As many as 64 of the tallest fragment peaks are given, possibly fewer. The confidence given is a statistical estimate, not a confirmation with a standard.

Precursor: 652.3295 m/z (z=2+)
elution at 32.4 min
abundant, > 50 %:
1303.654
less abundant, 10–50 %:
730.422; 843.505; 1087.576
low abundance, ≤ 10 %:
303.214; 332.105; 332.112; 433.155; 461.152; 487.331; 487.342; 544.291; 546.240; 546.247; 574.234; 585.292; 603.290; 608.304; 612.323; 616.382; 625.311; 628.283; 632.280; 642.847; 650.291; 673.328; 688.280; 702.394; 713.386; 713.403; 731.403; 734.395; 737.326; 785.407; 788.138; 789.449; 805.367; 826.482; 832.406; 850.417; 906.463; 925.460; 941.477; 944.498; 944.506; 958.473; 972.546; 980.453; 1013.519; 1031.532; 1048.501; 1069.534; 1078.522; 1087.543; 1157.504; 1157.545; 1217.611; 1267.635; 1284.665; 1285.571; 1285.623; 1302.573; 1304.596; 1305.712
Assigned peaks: 303.214 y2, 332.112 b3, 433.155 a4, 461.152 b4, 487.331 y4, 544.291 y9++, 546.240 a5, 574.234 b5, 616.382 y5, 688.280 b6, 730.422 y6, 826.482 y7-NH3, 843.505 y7, 972.546 y8, 1087.576 y9, 1157.545 b10, 1303.654 parent
Putative peptide: SEDEINEALRK
Reliability: 99%
Chemical formula: C53H90N16O22
Theoretical neutral mass: 1302.6416 Da
Error: +2.2 ppm
Intensity explained: 65%
Bond coverage: 8 of 10
From protein: Elongation factor G (fusA, A0A3M7LG00)
Location: 249-259
Observed mass: 1302.644 Da
Cleavage: one end was not made by the enzyme
Residues whose order the peaks leave open: S1-E2, A8-L9

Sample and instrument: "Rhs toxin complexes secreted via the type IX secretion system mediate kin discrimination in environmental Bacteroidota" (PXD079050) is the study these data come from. The origin of the sample is Chryseobacterium nematophagum. Recorded for this sample: material: culture supernatant (secreted proteins); time: overnight culture; extract: TCA precipitation. Cleaved with trypsin. Spectrometer: timsTOF HT.